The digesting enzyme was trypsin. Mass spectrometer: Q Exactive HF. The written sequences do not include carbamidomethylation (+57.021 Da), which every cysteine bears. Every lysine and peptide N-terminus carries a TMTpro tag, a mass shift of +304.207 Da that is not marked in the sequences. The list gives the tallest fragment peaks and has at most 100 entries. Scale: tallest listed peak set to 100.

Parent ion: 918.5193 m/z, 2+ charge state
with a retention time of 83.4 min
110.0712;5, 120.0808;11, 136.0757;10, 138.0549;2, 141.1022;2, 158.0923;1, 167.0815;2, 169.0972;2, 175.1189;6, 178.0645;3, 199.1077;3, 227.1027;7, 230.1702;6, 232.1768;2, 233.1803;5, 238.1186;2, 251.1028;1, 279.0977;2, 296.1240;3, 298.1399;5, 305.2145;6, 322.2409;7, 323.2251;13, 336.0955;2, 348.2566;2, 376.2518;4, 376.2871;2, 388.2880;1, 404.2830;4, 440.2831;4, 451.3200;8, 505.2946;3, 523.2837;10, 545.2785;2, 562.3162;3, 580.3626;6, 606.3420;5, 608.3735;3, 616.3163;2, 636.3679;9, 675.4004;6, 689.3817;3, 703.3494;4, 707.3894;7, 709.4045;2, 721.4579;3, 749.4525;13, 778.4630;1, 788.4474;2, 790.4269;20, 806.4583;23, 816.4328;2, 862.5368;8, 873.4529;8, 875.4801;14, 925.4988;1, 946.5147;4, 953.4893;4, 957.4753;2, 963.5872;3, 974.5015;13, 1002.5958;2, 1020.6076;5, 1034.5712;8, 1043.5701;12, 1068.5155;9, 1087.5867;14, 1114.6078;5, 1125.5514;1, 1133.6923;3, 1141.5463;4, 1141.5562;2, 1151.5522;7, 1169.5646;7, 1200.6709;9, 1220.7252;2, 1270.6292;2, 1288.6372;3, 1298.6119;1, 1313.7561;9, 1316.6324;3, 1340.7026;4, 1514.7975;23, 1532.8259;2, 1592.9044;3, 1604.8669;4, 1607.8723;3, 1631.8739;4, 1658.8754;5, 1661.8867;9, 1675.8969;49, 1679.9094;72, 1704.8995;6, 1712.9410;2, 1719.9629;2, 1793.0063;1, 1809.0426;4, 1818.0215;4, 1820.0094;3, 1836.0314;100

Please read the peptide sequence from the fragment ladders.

Neutral precursor mass: 1835.024 Da, from m/z 918.5193 at charge 2+.

y series, reading in from the C-terminus, initial value water plus a proton (19.018):
y1 175.1189: +156.1011 = R
y? 545.2785: +370.1596 = a gap (residues unknown)
y? 616.3163: +71.0378 = A
y? 703.3494: +87.0331 = S
y? 816.4328: +113.0834 = L/I
y? 873.4529: +57.0201 = G
y? 974.5015: +101.0486 = T
y? 1087.5867: +113.0852 = L/I
y? 1200.6709: +113.0842 = L/I
y? 1313.7561: +113.0852 = L/I
The gap from the last y ion to the whole peptide (MH+) is 522.28, which corresponds to maybe A + M(+15.99), or M + S, after taking off the terminal +304.21; order not shown

b series from the N-terminal end, starting value H+ (1.007):
b? 523.2837: +522.2764 = maybe A + M(+15.99), or M + S, after taking off the terminal +304.21; order not shown
b? 636.3679: +113.0842 = L/I
b? 749.4525: +113.0846 = L/I
b? 862.5368: +113.0843 = L/I
b? 963.5872: +101.0504 = T
b? 1020.6076: +57.0204 = G
b? 1133.6923: +113.0847 = L/I
b? 1220.7252: +87.0329 = S

Reading, N- to C-terminus: <gap 522.2764>LLLTGLSA<gap 370.1596>R (unresolved stretches are given as masses). L = Leu or Ile.

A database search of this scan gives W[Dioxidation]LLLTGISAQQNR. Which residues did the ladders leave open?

[TMTpro]-W[Dioxidation] accounts for the 522.2764 gap (calc. 522.276).
QQN accounts for the 370.1596 gap (calc. 370.160).
Total: 1835.023 Da calculated, 1835.024 Da from the precursor.

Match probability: 90%
Fragment matches:
* 158.0923 = y1-NH3+
* 175.1189 = y1+
* 305.2145 = tag ion
* 523.2837 = b1+
* 545.2785 = y4+
* 608.3735 = a2+
* 616.3163 = y5+
* 636.3679 = b2+
* 703.3494 = y6+
* 721.4579 = a3+
* 749.4525 = b3+
* 816.4328 = y7+
* 862.5368 = b4+
* 873.4529 = y8+
* 957.4753 = y9-NH3+
* 963.5872 = b5+
* 974.5015 = y9+
* 1002.5958 = b6-H2O+
* 1020.6076 = b6+
* 1087.5867 = y10+
* 1133.6923 = b7+
* 1200.6709 = y11+
* 1220.7252 = b8+
* 1313.7561 = y12+
* 1836.0314 = precursor+